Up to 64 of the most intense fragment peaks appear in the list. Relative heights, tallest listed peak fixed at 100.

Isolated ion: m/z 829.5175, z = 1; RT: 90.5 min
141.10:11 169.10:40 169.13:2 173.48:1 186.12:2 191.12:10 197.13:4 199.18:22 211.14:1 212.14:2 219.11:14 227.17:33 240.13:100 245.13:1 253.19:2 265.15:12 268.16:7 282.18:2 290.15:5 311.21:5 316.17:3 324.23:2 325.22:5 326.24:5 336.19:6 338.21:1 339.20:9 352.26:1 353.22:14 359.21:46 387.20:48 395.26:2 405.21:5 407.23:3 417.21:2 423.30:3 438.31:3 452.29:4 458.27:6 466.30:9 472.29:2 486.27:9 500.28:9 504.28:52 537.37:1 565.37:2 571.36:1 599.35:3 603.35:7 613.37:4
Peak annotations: y(2) +FV 265.15 | y(3) +A 336.19 | y(4) +A 407.23 | y(5) +P 504.28 | y(6) +V 603.35 | b(2) +II 227.17 | b(3) +V 326.24 | b(4) +P 423.30 | b(6) +AA 565.37 | a(2) 199.18 | a(6) 537.37 | PAA internal 240.13 | VPA internal 268.16 | AAF internal 290.15 | VPAA internal 339.20 | PAAF internal 387.20
Putative peptide: IIVPAAFV (prob. 99%)
Chemical formula: C42H68N8O9; Bond coverage: 5 of 7; Taxon: Homo sapiens; Precursor neutral mass: 828.510 Da; Order not fixed by the main ion series: F7-V8

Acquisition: Material from Homo sapiens was analysed. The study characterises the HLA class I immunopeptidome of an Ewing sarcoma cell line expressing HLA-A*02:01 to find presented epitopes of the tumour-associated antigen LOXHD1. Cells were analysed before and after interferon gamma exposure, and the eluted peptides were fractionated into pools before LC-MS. Recorded for this sample: run type: fraction series; strain: SK-N-MC expressing HLA-A*02:01; material: cells; health: Ewing sarcoma; treatment: untreated; extract: HLA class I peptides (bb7.2 immunoprecipitation); fraction: 10. No protease digestion was performed before the peptides were measured. Spectra were acquired on Orbitrap Fusion.